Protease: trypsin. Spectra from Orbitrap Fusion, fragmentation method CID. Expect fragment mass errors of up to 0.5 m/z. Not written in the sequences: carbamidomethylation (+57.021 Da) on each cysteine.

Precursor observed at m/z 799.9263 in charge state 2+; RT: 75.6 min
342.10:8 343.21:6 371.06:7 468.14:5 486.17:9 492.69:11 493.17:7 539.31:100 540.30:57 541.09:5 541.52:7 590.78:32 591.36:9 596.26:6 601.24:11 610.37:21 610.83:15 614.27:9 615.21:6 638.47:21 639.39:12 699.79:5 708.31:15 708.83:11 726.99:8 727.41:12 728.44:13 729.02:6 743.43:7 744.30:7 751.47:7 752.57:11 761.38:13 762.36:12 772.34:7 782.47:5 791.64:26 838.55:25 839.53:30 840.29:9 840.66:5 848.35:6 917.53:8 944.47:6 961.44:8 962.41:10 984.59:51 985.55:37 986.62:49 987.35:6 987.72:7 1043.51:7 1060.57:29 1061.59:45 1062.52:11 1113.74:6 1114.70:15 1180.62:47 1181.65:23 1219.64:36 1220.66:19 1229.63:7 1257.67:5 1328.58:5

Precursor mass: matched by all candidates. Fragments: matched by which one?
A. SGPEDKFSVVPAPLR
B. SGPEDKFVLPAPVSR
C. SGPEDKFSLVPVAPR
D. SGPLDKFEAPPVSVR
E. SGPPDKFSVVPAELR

C (SGPEDKFSLVPVAPR). Series b and y, matched ions: 12 for A, 10 for B, 17 for C, 1 for D and 3 for E.

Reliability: 0.99
Ion assignments: 371.06 b4+ | 468.14 b5-H2O+ | 486.17 b5+ | 539.31 y5+ | 596.26 b6-H2O+ | 614.27 b6+ | 638.47 y6+ | 743.43 b7-H2O+ | 751.47 y7+ | 761.38 b7+ | 838.55 y8+ | 848.35 b8+ | 944.47 b9-NH3+ | 961.44 b9+ | 1043.51 b10-NH3+ | 1060.57 b10+ | 1113.74 y10+